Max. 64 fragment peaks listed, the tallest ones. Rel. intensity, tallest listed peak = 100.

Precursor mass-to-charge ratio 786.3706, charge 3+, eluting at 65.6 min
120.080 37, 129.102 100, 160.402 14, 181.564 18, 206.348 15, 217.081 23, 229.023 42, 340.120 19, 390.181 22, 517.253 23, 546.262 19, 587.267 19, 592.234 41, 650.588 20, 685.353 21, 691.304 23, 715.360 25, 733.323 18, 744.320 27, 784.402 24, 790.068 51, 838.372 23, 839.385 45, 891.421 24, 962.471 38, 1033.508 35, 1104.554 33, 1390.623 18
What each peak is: immonium F (120.080), y3 (390.181), b11++ (517.253), b9 (891.421), b10 (962.471), b11 (1033.508), b12 (1104.554), b15-NH3 (1390.623)
Top candidate: KYTPSGQ(deam)AGAAASESLFVSNHAY
Reliability: 35%
Competing matches: KYTPSGQAGAAASESLFVSN(deam)HAY - 15%
Observed mass: 2356.090 Da

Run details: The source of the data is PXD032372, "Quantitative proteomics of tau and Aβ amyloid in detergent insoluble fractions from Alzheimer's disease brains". Sample species: Homo sapiens. Conditions of this sample: material: frontal cortex; clinical group: Alzheimer's disease. Digestion enzyme: Lys-N. The peptide ions were fragmented by HCD; the mass spectrometer was Orbitrap Eclipse.